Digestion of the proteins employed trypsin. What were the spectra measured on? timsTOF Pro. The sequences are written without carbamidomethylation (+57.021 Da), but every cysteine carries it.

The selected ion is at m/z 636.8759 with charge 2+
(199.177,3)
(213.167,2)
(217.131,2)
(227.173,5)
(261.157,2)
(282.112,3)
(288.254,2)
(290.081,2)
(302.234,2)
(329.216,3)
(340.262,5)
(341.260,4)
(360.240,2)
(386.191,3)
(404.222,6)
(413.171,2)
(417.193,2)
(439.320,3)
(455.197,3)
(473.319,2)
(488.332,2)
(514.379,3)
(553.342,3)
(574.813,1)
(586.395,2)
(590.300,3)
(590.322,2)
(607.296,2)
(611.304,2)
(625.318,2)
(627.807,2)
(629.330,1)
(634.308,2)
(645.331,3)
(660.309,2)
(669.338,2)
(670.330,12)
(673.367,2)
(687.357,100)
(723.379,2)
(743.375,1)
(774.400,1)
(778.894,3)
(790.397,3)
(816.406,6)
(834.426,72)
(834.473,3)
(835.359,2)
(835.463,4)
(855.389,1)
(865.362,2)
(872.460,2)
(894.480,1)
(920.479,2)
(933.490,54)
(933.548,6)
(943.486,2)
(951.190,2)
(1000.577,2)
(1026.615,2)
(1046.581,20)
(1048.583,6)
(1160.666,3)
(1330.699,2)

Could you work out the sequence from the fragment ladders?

Precursor m/z 636.8759 at 2+ works out to 1271.737 Da neutral mass.

y ions, from the C-terminus, starting at water plus a proton (19.018):
y? 404.222: +385.204 = a gap, not read here
y? 590.300: +186.078 = W
y? 687.357: +97.057 = P
y? 834.426: +147.069 = F
y? 933.490: +99.064 = V
y? 1046.581: +113.091 = L/I
Step from the final y ion to the whole peptide (MH+): 226.16 = tentatively L/I + L/I

b series, read from the N-terminus, starting from a proton (1.007):
b2 227.173: +226.166 = tentatively L/I + L/I
b3 340.262: +113.089 = L/I
b4 439.320: +99.058 = V
b5 586.395: +147.075 = F

Result: {226.166}LVFPW{385.204}, incomplete where a mass is shown. Any L could be I.

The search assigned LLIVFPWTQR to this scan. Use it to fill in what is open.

226.166: LL, 226.168 by calculation
385.204: TQR, 385.207 by calculation
Total: 1271.739 Da calculated, 1271.737 Da from the precursor.

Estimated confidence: confident
Labelled peaks:
199.177  a2
227.173  b2
340.262  b3
404.222  y3
439.320  b4
586.395  b5
590.300  y4
669.338  y5-H2O
670.330  y5-NH3
687.357  y5
816.406  y6-H2O
834.426  y6
933.490  y7
1046.581  y8